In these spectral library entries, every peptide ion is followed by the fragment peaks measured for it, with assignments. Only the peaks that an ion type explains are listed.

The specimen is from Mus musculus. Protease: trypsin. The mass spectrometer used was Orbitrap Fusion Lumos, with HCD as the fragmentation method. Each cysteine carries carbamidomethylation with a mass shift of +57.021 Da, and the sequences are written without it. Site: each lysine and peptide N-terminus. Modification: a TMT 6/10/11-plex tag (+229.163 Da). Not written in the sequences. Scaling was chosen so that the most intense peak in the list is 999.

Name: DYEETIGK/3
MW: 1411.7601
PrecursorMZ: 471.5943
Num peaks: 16
230.170 96 tag ion
345.197 177 b_1
376.276 78 y_1
433.297 999 y_2
480.265 99 a_2
508.260 248 b_2
546.381 160 y_3
609.308 137 a_3
637.302 468 b_3
647.429 39 y_4
738.350 145 a_4
748.334 13 b_4-H2O
766.345 395 b_4
839.397 84 a_5
849.381 186 b_5-H2O
867.392 112 b_5
Estimated confidence: 99%

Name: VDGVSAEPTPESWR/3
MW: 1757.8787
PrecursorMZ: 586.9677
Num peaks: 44
158.093 22 y_1-NH3
159.076 39 SA internal
159.092 25 imm. W
171.113 167 PT-CO internal
175.119 102 y_1
181.097 49 PT-H2O internal
199.108 126 PT internal
201.087 37 AE internal
209.092 31 EP-H2O internal
227.103 66 EP internal
230.170 95 tag ion
246.124 26 SW-CO internal
274.119 44 SW internal
296.124 20 PES-H2O internal
301.244 44 a_1
314.135 64 PES internal
328.662 21 y_5-H2O++
329.239 85 b_1
337.667 138 y_5++
344.172 40 y_2-NH3
361.199 34 y_2
431.204 41 y_3-NH3
444.266 240 b_2
448.231 228 y_3
501.287 507 b_3
572.361 256 a_4
577.273 152 y_4
600.356 446 b_4
657.300 108 y_5-NH3
659.393 75 a_5
669.377 587 b_5-H2O
674.326 893 y_5
687.388 635 b_5
730.430 153 a_6
740.414 141 b_6-H2O
758.425 463 b_6
775.373 124 y_6
854.415 211 y_7-H2O
855.407 43 y_7-NH3
859.472 133 a_7
872.426 999 y_7
887.467 347 b_7
983.457 58 y_8-H2O
1001.468 41 y_8
Estimated confidence: 99%

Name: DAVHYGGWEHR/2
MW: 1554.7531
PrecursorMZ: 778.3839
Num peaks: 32
159.091 131 imm. W
175.119 850 y_1
230.170 980 tag ion
267.109 136 EH internal
295.151 206 y_2-NH3
312.178 873 y_2
345.197 767 b_1
388.240 315 a_2
416.235 999 b_2
436.727 123 b_6++
465.239 221 b_7++
487.308 314 a_3
515.303 983 b_3
521.236 189 y_8++
622.800 157 b_9++
624.366 207 a_4
652.362 542 b_4
684.321 130 y_5
691.330 151 b_10++
724.317 205 y_6-NH3
741.343 504 y_6
769.378 266 prec-H2O++
769.870 165 prec-NH3++
904.406 624 y_7
929.467 184 b_7
1024.439 150 y_8-NH3
1041.465 819 y_8
1087.552 333 a_8
1115.544 183 b_8
1140.535 249 y_9
1211.571 961 y_10
1244.589 542 b_9
Estimated confidence: 99%

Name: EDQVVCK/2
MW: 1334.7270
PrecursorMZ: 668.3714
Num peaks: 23
230.170 945 tag ion
244.093 67 DQ internal
331.218 160 a_1
343.161 51 DQV internal
359.213 277 b_1
376.276 450 y_1
474.240 999 b_2
536.307 689 y_2
574.303 148 a_3
602.299 765 b_3
635.375 649 y_3
659.367 162 prec-H2O++
659.858 149 prec-NH3++
673.372 359 a_4
701.367 838 b_4
734.444 286 y_4
772.442 67 a_5
800.436 618 b_5
845.476 170 y_5-NH3
862.502 457 y_5
932.472 101 a_6
960.466 172 b_6
977.528 386 y_6
Estimated confidence: 99%

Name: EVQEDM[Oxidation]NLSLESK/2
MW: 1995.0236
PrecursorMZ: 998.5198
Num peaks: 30
230.170 999 tag ion
331.218 309 a_1
359.213 960 b_1
376.276 380 y_1
430.287 270 a_2
458.281 571 b_2
463.308 752 y_2
558.345 124 a_3
574.339 82 y_3-H2O
586.340 425 b_3
592.350 370 y_3
687.387 121 a_4
705.434 243 y_4
715.383 269 b_4
792.466 510 y_5
802.414 161 a_5
830.409 800 b_5
905.550 117 y_6
913.446 85 b_6-CH4SO
966.523 114 prec-CH4SO++
1019.593 225 y_7
1027.488 324 b_7-CH4SO
1028.490 364 b_7-CH4SO M+1
1102.629 349 y_8-CH4SO
1103.632 375 y_8-CH4SO M+1
1140.571 152 b_8-CH4SO
1217.659 113 y_9-CH4SO
1218.661 132 y_9-CH4SO M+1
1227.603 131 b_9-CH4SO
1469.735 110 b_11-CH4SO
Estimated confidence: 99%